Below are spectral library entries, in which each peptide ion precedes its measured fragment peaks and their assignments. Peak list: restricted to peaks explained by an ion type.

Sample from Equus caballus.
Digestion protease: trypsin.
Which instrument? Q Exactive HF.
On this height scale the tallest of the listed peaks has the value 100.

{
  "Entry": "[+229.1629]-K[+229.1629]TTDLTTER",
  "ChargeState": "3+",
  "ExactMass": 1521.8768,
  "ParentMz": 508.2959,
  "ions": {"112.09": [11, "imm R-NH3"],"157.11": [5, "y1-H2O"],"158.09": [14, "y1-NH3"],"175.12": [100, "y1"],"230.17": [48, "cleaved tag"],"287.13": [5, "y2-NH3"],"294.22": [10, "b1(2+)"],"304.16": [6, "y2"],"344.74": [4, "b2(2+)"],"388.18": [6, "y3-NH3"],"395.26": [3, "b3(2+)"],"405.21": [6, "y3"],"443.77": [4, "b4-H2O(2+)"],"452.78": [100, "b4(2+)"],"502.29": [8, "prec-H2O(3+)"],"506.26": [6, "y4"],"550.84": [17, "b6-H2O(2+)"],"559.84": [24, "b6(2+)"],"587.43": [3, "b1"],"601.36": [16, "b7-H2O(2+)"],"610.37": [10, "b7(2+)"],"619.34": [45, "y5"],"665.88": [6, "b8-H2O(2+)"],"674.88": [7, "b8(2+)"],"734.37": [7, "y6"],"835.41": [8, "y7"],"904.55": [4, "b4"],"936.46": [13, "y8"]}
}
How sure: near certain

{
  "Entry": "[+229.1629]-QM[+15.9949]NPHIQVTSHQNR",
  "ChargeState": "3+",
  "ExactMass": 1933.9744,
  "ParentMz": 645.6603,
  "ions": {"110.07": [51, "imm H"],"158.09": [11, "y1-NH3"],"175.12": [52, "y1"],"230.17": [16, "cleaved tag"],"289.16": [8, "y2"],"330.23": [16, "a1"],"358.23": [19, "b1"],"400.19": [6, "y3-NH3"],"417.22": [7, "y3"],"427.21": [35, "b5(2+)"],"441.27": [17, "b2-CH4SO"],"483.75": [10, "b6(2+)"],"505.26": [17, "b2"],"537.25": [9, "y4-NH3"],"547.78": [9, "b7(2+)"],"554.28": [13, "y4"],"555.31": [100, "b3-CH4SO"],"591.31": [8, "a3"],"619.31": [79, "b3"],"624.33": [18, "prec-CH4SO(3+)"],"641.31": [30, "y5"],"652.36": [10, "b4-CH4SO"],"658.85": [8, "y11(2+)"],"742.36": [63, "y6"],"789.42": [13, "b5-CH4SO"],"841.43": [55, "y7"],"853.42": [8, "b5"],"951.48": [11, "y8-H2O"],"952.46": [22, "y8-NH3"],"969.49": [90, "y8"],"1082.57": [59, "y9"],"1219.63": [9, "y10"]}
}
How sure: near certain

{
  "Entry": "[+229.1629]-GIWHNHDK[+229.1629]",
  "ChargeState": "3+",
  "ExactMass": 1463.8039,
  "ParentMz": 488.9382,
  "ions": {"110.07": [100, "imm H"],"159.09": [15, "imm W"],"224.11": [2, "int. HN-CO"],"230.17": [38, "cleaved tag"],"252.11": [12, "int. HN"],"253.09": [6, "int. HD"],"259.20": [2, "a1"],"287.19": [17, "b1"],"296.15": [3, "int. WH-CO"],"314.68": [17, "y3(2+)"],"324.15": [3, "int. WH"],"359.25": [1, "y1-NH3"],"362.21": [6, "b4(2+)"],"363.19": [7, "y4-NH3(2+)"],"367.14": [2, "int. NHD"],"371.71": [2, "y4(2+)"],"372.28": [29, "a2"],"376.28": [45, "y1"],"400.28": [53, "b2"],"419.23": [5, "b5(2+)"],"431.72": [4, "y5-NH3(2+)"],"438.19": [2, "int. WHN"],"440.23": [2, "y5(2+)"],"473.29": [2, "y2-H2O"],"479.25": [2, "b6-NH3(2+)"],"483.27": [9, "prec-NH3(3+)"],"491.30": [45, "y2"],"524.76": [2, "y6-NH3(2+)"],"533.27": [2, "y6(2+)"],"536.76": [3, "b7-NH3(2+)"],"558.36": [18, "a3"],"586.35": [36, "b3"],"628.36": [18, "y3"],"695.42": [10, "a4"],"723.41": [7, "b4"],"725.38": [6, "y4-NH3"],"742.40": [9, "y4"],"809.46": [3, "a5"],"837.46": [7, "b5"],"862.43": [1, "y5-NH3"],"957.49": [1, "b6-NH3"]}
}
How sure: near certain

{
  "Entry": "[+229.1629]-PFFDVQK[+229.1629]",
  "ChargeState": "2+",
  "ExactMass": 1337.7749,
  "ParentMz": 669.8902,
  "ions": {"120.08": [6, "imm F"],"230.17": [100, "cleaved tag"],"327.22": [1, "b1"],"376.28": [23, "y1"],"410.17": [1, "int. FFD"],"446.30": [11, "a2"],"474.29": [13, "b2"],"486.32": [1, "y2-H2O"],"487.31": [4, "y2-NH3"],"504.33": [19, "y2"],"593.36": [5, "a3"],"603.40": [26, "y3"],"621.36": [8, "b3"],"661.38": [2, "prec-NH3(2+)"],"718.43": [12, "y4"],"736.39": [38, "b4"],"807.46": [1, "a5"],"835.45": [9, "b5"],"865.50": [11, "y5"],"935.52": [3, "a6"],"963.51": [7, "b6"],"1012.56": [6, "y6"]}
}
How sure: near certain

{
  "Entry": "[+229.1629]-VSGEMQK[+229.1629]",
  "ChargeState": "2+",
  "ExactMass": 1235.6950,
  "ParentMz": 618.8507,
  "ions": {"230.17": [100, "cleaved tag"],"301.24": [13, "a1"],"329.24": [13, "b1"],"376.28": [25, "y1"],"388.28": [2, "a2"],"416.27": [4, "b2"],"473.29": [4, "b3"],"487.31": [3, "y2-NH3"],"504.33": [5, "y2"],"574.34": [2, "a4"],"602.33": [9, "b4"],"609.85": [1, "prec-H2O(2+)"],"635.37": [6, "y3"],"733.37": [6, "b5"],"764.42": [2, "y4"],"821.44": [2, "y5"],"833.44": [1, "a6"],"861.43": [4, "b6"],"908.47": [16, "y6"]}
}
How sure: near certain